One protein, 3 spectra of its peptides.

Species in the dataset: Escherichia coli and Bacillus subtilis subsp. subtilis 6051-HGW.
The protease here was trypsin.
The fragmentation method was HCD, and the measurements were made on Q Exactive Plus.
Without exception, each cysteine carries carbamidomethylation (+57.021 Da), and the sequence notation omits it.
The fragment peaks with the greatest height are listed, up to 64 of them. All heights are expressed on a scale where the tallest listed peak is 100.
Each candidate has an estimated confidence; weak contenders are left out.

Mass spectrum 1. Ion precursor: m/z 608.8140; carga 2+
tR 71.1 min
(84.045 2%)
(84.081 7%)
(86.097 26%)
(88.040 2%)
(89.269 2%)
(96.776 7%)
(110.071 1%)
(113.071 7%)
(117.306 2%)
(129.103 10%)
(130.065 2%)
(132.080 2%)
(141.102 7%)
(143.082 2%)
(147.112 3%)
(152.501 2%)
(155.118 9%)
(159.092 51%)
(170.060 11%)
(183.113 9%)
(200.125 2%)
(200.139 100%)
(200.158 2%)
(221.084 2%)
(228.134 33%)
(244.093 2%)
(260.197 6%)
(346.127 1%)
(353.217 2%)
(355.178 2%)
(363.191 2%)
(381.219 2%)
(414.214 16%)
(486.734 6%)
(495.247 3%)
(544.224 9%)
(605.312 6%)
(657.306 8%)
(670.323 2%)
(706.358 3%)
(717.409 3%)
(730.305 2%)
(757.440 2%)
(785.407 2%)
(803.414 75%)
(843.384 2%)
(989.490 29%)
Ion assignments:
mz,ion
147.112,y1
260.197,y2
605.312,y5
706.358,y6
803.414,y7
989.490,y8
495.247,y8^2
228.134,b2
414.214,b3
129.103,y1-H2O
785.407,y7-H2O
486.734,y8-NH3^2
200.139,a2
544.224,int(PTSEE)
657.306,int(PTSEEI)
84.045,Imm-E-H2O
84.081,Imm-K-NH3
86.097,Imm-L/I
159.092,Imm-W
Match: NIWPTSEEIK
P(correct): 99%
Close rivals: none

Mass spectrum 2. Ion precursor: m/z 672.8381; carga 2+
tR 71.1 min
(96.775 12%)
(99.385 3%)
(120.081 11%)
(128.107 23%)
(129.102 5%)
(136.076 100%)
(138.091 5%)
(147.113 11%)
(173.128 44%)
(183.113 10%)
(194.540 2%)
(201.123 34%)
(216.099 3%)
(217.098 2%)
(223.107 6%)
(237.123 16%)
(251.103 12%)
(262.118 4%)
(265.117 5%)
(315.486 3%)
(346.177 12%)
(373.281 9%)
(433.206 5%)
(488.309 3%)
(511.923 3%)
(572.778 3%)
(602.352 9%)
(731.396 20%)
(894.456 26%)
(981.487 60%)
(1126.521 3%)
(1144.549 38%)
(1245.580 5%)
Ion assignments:
mz,ion
147.113,y1
373.281,y3
488.309,y4
602.352,y5
731.396,y6
894.456,y7
981.487,y8
1144.549,y9
572.778,y9^2
201.123,b2
129.102,y1-H2O
183.113,b2-H2O
346.177,b3-H2O
433.206,b4-H2O
173.128,a2
223.107,int(YS-CO)
237.123,int(TY-CO)
251.103,int(YS)
265.117,int(TY)
136.076,Imm-Y
Match: VTYSYENDLLK
P(correct): 99%
Close rivals: none

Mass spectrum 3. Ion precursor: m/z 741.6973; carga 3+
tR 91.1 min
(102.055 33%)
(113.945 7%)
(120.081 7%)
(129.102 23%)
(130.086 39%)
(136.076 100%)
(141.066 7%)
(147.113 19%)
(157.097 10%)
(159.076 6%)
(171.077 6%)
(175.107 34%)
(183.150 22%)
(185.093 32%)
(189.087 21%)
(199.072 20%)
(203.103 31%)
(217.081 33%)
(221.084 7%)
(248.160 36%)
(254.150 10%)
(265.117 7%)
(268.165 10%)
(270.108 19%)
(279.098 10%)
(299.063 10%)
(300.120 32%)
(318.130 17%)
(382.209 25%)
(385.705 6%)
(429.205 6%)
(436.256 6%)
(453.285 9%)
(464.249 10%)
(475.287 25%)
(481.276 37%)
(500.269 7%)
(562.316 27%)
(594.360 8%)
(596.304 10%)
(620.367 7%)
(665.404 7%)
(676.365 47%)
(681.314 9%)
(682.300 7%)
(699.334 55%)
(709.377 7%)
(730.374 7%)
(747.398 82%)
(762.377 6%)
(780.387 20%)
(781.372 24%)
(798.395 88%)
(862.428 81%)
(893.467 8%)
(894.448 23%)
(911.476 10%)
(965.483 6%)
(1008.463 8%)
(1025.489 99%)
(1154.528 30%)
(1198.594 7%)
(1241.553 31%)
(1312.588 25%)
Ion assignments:
mz,ion
147.113,y1
248.160,y2
475.287,y4
562.316,y5
676.365,y6
747.398,y7
862.428,y8
1025.489,y9
1154.528,y10
1241.553,y11
1312.588,y12
203.103,b2
318.130,b3
699.334,b7
798.395,b8
911.476,b9
1198.594,b12
129.102,y1-H2O
130.086,y1-NH3
730.374,y7-NH3
1008.463,y9-NH3
185.093,b2-H2O
300.120,b3-H2O
681.314,b7-H2O
682.300,b7-NH3
780.387,b8-H2O
781.372,b8-NH3
893.467,b9-H2O
894.448,b9-NH3
965.483,b10-NH3
175.107,a2
141.066,int(AS-H2O)
159.076,int(AS)
189.087,int(TD-CO)
199.072,int(TD-H2O)
217.081,int(TD)
268.165,int(PLG)
279.098,int(YD)
382.209,int(PLGN)
429.205,int(NSNL)
481.276,int(PLGNV)
594.360,int(PLGNVL)
102.055,Imm-E
136.076,Imm-Y
Match: TTDPLGNVLASEYDANSNLTK
P(correct): 99%
Close rivals: none

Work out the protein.
tRNA nuclease WapA (wapA, Q07833, Bacillus subtilis).